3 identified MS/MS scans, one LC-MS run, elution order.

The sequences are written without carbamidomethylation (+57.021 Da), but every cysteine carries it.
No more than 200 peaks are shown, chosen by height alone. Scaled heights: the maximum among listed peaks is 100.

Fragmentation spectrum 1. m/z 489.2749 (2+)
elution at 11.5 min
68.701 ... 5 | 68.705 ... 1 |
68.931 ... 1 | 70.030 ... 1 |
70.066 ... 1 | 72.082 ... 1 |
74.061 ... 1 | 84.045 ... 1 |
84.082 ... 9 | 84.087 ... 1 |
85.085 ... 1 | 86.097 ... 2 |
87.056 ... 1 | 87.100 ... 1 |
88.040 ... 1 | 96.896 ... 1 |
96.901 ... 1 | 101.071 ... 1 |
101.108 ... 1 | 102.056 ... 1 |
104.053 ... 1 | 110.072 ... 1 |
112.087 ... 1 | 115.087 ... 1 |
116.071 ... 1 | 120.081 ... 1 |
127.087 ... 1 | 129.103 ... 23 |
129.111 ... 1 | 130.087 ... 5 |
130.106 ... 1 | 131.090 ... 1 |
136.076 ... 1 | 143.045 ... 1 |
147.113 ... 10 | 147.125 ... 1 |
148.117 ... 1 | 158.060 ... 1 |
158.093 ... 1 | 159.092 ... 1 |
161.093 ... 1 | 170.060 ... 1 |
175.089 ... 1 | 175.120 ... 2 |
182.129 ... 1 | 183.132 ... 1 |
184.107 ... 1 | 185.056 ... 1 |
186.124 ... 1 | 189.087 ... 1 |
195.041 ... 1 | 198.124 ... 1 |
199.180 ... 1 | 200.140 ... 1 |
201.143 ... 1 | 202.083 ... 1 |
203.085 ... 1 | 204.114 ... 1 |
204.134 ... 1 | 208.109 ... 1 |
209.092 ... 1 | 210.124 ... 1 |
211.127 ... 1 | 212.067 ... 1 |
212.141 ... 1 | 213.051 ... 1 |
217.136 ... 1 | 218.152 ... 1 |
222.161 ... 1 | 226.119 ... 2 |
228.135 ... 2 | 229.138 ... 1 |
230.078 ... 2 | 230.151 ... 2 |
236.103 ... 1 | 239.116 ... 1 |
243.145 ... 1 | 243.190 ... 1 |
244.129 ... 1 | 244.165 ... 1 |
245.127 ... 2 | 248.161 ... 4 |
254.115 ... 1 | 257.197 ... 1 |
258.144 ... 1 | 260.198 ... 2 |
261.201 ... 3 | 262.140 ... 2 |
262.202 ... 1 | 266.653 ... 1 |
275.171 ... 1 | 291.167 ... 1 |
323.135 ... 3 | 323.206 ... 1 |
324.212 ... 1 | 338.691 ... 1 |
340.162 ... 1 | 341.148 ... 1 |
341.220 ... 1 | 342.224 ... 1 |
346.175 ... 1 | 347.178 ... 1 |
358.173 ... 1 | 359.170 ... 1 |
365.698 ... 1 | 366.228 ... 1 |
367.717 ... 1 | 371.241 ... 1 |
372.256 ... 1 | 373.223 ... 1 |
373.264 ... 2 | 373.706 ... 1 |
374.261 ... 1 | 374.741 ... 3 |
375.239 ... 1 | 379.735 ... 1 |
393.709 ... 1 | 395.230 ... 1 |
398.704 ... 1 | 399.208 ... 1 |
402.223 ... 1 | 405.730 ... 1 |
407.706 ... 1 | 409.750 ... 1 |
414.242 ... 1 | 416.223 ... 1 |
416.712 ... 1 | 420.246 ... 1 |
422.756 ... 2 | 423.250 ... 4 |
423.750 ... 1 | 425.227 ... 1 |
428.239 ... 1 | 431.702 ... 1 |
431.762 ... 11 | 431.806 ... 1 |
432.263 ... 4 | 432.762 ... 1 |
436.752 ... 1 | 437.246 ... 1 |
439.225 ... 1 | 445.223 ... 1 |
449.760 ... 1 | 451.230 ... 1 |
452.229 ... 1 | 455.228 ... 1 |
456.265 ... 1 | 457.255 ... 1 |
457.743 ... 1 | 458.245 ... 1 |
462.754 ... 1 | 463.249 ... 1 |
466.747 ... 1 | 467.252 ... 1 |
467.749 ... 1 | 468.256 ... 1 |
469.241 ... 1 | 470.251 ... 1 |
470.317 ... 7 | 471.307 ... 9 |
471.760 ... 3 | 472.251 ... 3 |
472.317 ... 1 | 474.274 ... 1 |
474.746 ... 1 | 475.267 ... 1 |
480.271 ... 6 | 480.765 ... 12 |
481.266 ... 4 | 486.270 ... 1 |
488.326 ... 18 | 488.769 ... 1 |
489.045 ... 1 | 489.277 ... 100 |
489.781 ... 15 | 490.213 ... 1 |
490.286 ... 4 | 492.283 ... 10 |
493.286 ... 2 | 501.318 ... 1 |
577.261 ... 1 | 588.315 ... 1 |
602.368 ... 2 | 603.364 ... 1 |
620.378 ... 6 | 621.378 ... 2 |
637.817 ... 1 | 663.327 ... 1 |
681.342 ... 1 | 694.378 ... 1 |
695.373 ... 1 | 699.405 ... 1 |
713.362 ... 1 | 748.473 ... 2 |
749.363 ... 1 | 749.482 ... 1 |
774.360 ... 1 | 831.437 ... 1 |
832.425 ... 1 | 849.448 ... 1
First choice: DNKKPFTK
Certainty: 99%
Molecular formula: C44H72N12O13 | Precursor neutral mass: 976.535 Da
Labelled peaks:
489.277  precursor^2+
129.103  y1-H2O
489.781  precursor^2+ iso1
480.765  precursor-NH3^2+
431.762  y7^2+
147.113  y1
492.283  y4
84.082  imm(K-NH3)
480.271  precursor-H2O^2+
620.378  y5
130.087  y1-NH3
248.161  y2
481.266  precursor-NH3^2+ iso1
432.263  y7^2+ iso1
490.286  precursor^2+ iso2
423.250  y7-NH3^2+
374.741  y6^2+
748.473  y6
230.078  b2
493.286  y4 iso1
602.368  y5-H2O
621.378  y5 iso1
422.756  y7-H2O^2+
245.127  PF internal
230.151  y2-H2O
130.106  y1-H2O iso1
213.051  b2-NH3
423.750  y7-NH3^2+ iso1
88.040  a1
341.148  b3-NH3
469.241  b4-NH3
486.270  b4
202.083  a2
148.117  y1 iso1
70.066  imm(P)
474.274  y4-H2O
395.230  y3
346.175  PFT internal
375.239  y6^2+ iso1
366.228  y6-NH3^2+
257.197  KK internal
101.108  imm(K)
212.067  b2-H2O
416.223  b7^2+
74.061  imm(T)
358.173  b3
340.162  b3-H2O
243.145  NK internal
468.256  b4-H2O
87.056  imm(N)
131.090  y1-NH3 iso1
749.482  y6 iso1
831.437  b7
120.081  imm(F)
713.362  b6-NH3
85.085  imm(K-NH3) iso1
432.762  y7^2+ iso2
373.223  KPF internal
407.706  b7-NH3^2+
371.241  NKK internal
217.136  PF-CO internal
501.318  KKPF internal
347.178  PFT internal iso1
365.698  b6^2+
203.085  a2 iso1

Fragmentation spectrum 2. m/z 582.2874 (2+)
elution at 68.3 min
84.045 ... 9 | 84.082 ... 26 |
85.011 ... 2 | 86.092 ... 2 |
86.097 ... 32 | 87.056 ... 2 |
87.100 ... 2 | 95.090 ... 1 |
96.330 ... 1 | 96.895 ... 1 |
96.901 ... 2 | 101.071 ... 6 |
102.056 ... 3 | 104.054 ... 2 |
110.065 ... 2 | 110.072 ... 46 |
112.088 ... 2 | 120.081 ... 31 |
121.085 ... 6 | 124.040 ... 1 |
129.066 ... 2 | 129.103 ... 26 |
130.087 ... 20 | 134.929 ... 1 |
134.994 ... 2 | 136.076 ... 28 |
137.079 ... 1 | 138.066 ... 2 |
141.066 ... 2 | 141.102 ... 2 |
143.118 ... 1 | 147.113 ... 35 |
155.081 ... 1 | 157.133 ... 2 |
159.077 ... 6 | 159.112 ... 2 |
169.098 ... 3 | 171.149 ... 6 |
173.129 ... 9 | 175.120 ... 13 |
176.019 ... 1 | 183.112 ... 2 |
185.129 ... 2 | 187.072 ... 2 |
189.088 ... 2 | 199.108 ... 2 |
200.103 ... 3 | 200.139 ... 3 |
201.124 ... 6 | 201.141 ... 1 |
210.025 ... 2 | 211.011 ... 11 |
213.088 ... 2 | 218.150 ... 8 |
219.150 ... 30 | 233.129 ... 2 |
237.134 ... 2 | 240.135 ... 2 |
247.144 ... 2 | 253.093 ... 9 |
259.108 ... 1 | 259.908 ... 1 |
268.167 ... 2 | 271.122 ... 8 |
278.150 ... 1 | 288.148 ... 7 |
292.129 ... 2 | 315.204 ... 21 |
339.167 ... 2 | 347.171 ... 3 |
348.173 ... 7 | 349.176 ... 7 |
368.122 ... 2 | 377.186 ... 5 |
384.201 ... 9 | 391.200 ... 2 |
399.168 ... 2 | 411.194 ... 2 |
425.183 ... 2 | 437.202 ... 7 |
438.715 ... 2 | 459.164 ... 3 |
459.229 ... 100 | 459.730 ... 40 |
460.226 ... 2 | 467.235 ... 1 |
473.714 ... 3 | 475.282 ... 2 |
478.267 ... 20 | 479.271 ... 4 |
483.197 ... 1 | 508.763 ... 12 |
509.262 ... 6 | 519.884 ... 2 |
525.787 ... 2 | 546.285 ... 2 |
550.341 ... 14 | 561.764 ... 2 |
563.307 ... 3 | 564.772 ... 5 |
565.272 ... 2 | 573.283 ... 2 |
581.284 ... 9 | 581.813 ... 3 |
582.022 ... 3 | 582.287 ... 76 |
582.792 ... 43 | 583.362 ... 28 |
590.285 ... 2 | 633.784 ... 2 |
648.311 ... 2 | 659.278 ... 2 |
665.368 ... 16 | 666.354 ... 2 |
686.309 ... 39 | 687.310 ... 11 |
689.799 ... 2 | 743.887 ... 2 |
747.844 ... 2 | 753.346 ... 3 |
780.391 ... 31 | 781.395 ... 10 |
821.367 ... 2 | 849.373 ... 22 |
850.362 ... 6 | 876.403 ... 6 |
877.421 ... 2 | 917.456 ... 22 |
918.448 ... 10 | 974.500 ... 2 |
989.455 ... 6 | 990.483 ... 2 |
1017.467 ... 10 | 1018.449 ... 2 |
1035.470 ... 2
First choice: MRPWDYPAK
Certainty: 98%
Molecular formula: C54H78N14O13S | Precursor neutral mass: 1162.560 Da
Labelled peaks:
582.287  precursor^2+
582.792  precursor^2+ iso1
686.309  b5
147.113  y1
136.076  imm(Y)
84.082  imm(K-NH3)
129.103  y1-H2O
849.373  b6
315.204  y3
478.267  y4
130.087  y1-NH3
687.310  b5 iso1
1017.467  b8
271.122  b2-NH3
218.150  y2
288.148  b2
201.124  y2-NH3
479.271  y4 iso1
200.139  y2-H2O
473.714  b7^2+
399.168  PWD internal
438.715  y7^2+
573.283  precursor-H2O^2+
112.088  imm(R-NH3)
104.054  imm(M)
137.079  imm(Y) iso1

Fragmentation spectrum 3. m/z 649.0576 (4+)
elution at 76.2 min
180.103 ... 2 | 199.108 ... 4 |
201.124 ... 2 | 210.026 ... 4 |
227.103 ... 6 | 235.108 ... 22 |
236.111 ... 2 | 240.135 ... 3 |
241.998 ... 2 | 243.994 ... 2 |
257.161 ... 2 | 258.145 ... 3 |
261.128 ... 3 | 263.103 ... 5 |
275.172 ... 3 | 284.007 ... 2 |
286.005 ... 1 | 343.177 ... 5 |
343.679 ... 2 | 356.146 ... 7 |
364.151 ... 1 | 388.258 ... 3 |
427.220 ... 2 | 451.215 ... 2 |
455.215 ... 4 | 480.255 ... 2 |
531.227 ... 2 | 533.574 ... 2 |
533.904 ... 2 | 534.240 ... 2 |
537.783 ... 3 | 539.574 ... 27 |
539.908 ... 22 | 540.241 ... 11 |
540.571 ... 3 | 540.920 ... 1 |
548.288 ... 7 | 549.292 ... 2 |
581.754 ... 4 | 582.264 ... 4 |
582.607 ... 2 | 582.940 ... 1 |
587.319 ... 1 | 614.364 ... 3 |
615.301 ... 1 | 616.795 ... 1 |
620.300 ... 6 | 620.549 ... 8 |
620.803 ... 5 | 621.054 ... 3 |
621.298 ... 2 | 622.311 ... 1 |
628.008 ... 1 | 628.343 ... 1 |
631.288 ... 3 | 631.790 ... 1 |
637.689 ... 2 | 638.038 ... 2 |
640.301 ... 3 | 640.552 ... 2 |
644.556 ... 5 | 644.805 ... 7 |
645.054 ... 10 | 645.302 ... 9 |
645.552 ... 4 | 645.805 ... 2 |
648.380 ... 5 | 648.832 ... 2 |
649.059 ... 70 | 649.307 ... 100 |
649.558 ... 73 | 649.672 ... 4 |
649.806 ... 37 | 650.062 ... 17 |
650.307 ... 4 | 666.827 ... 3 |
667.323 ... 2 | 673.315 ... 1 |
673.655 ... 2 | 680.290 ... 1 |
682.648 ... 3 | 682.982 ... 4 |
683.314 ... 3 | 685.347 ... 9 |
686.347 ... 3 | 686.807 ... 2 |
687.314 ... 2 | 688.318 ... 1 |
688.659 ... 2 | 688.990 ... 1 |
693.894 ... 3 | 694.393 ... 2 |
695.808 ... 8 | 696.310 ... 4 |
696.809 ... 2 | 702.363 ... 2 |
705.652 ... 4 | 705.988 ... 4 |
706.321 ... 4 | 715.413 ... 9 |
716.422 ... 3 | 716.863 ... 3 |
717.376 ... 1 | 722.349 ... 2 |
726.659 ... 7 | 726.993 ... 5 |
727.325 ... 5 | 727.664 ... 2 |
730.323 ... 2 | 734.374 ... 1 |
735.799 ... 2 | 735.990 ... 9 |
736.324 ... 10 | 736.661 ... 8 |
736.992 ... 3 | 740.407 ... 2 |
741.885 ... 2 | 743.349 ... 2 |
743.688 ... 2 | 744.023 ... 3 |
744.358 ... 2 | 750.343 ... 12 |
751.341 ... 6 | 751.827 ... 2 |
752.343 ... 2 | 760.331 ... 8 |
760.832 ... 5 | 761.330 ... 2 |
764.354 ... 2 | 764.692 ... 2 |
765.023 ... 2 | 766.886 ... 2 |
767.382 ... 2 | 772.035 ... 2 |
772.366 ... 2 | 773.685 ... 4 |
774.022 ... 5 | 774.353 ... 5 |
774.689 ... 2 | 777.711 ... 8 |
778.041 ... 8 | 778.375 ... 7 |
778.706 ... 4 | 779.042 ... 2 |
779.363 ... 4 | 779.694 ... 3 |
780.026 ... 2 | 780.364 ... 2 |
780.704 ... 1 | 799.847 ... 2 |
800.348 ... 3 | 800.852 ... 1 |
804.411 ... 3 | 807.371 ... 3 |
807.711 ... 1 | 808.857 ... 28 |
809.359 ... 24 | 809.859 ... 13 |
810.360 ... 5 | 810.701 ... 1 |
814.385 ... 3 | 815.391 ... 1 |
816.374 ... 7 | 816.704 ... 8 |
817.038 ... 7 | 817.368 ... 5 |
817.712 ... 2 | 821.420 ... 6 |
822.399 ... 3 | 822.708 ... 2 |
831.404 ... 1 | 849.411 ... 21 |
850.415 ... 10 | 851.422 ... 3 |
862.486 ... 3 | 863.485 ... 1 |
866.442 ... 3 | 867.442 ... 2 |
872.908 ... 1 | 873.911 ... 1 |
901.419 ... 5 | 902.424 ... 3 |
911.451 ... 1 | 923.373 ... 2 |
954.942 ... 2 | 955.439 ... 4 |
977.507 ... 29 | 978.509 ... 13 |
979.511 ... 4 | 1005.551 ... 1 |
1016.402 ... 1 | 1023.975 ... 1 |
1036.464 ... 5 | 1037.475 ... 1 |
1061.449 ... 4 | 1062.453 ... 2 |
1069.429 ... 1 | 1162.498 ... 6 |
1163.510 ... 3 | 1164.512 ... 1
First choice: DFTTREVKPEEVTCSEHCLQK
Certainty: 99%
Molecular formula: C108H173N31O39S2 | Precursor neutral mass: 2592.201 Da
Labelled peaks:
649.307  precursor^4+ iso1
649.558  precursor^4+ iso2
649.059  precursor^4+
649.806  precursor^4+ iso3
977.507  b8
808.857  y13^2+
539.574  y13^3+
809.359  y13^2+ iso1
539.908  y13^3+ iso1
235.108  a2
849.411  b7
809.859  y13^2+ iso2
978.509  b8 iso1
750.343  b6
540.241  y13^3+ iso2
736.324  b18^3+ iso1
850.415  b7 iso1
645.054  precursor-NH3^4+ iso1
685.347  y5
735.990  b18^3+
645.302  precursor-NH3^4+ iso2
778.041  y19^3+ iso1
620.549  y20^4+ iso1
736.661  b18^3+ iso2
777.711  y19^3+
695.808  y11^2+
760.331  y12^2+
816.704  b20^3+ iso1
644.805  precursor-NH3^4+
548.288  y4
778.375  y19^3+ iso2
817.038  b20^3+ iso2
356.146  PEE internal
816.374  b20^3+
227.103  PE internal
751.341  b6 iso1
821.420  a7
620.300  y20^4+
1162.498  y9
810.360  y13^2+ iso3
774.353  b19^3+ iso2
760.832  y12^2+ iso1
620.803  y20^4+ iso2
774.022  b19^3+ iso1
343.177  y5^2+
901.419  y7
263.103  b2
817.368  b20^3+ iso3
644.556  precursor-H2O^4+
773.685  b19^3+
682.982  b17^3+ iso1
696.310  y11^2+ iso1
1061.449  y8
199.108  PE-CO internal
455.215  PEEV internal
645.552  precursor-NH3^4+ iso3
955.439  b16^2+ iso1
979.511  b8 iso2
778.706  y19^3+ iso3
581.754  y9^2+
258.145  y2-NH3
540.571  y13^3+ iso3
736.992  b18^3+ iso3
631.288  y10^2+
682.648  b17^3+
683.314  b17^3+ iso2
744.023  y18^3+
537.783  b9^2+
686.347  y5 iso1
851.422  b7 iso2
1163.510  y9 iso1
800.348  y13-NH3^2+
666.827  b11^2+
275.172  y2
814.385  y6
388.258  y3
902.424  y7 iso1
621.054  y20^4+ iso3
744.358  y18^3+ iso1
954.942  b16^2+
696.809  y11^2+ iso2
1062.453  y8 iso1
257.161  y2-H2O
667.323  b11^2+ iso1
766.886  b13^2+
549.292  y4 iso1
686.807  y11-H2O^2+
531.227  y8^2+
761.330  y12^2+ iso2
799.847  y13-H2O^2+
236.111  a2 iso1
774.689  b19^3+ iso3
767.382  b13^2+ iso1
201.124  VT internal
722.349  a6
480.255  b8-H2O^2+
752.343  b6 iso2
343.679  y5^2+ iso1
451.215  y7^2+
687.314  y11-H2O^2+ iso1
831.404  b7-H2O
631.790  y10^2+ iso1
800.852  y13-NH3^2+ iso1
615.301  y15^3+
815.391  y6 iso1
364.151  b3
872.908  y14^2+
1164.512  y9 iso2

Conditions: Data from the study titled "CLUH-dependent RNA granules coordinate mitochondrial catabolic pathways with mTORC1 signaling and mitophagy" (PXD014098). Sample species: Mus musculus. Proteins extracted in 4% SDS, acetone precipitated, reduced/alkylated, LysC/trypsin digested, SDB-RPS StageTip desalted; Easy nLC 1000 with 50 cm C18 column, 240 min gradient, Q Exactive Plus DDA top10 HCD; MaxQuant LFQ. Digested with trypsin. The experiment used HCD for fragmentation.